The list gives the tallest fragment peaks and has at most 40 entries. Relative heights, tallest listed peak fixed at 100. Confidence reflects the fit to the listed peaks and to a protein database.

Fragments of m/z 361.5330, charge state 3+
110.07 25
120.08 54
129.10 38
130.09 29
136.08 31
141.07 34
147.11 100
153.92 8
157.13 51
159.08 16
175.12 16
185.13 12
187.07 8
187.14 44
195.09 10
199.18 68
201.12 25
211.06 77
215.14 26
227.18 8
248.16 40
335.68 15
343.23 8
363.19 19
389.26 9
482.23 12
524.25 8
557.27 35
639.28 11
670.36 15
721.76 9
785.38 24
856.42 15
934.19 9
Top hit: ILADLGHTDK (prob. 0.99)
PTMs: none; Calculated mass: 1081.5768 Da; Precursor mass error: +0.4 ppm; Intensity explained: 55%; Observed mass: 1081.577 Da; Residues the ladder does not order: G6-H7, T8-D9
Assigned peaks: 147.11 [y1 +K]; 363.19 [y3 +TD]; 557.27 [y5 +GH]; 670.36 [y6 +L]; 335.68 [y6++]; 785.38 [y7 +D]; 856.42 [y8 +A]; 227.18 [b2 +IL]; 129.10 [y1-H2O]; 130.09 [y1-NH3]; 482.23 [y4-H2O]; 199.18 [a2]; 157.13 [LA-CO internal]; 159.08 [AD-CO internal]; 185.13 [LA internal]; 187.07 [AD internal]; 195.09 [GH internal]; 110.07 [imm. H]

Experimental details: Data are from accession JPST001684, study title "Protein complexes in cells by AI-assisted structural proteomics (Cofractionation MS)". Taxonomy: Bacillus subtilis subsp. subtilis str. 168. The protease used was trypsin. The experiment used Q Exactive as its mass spectrometer.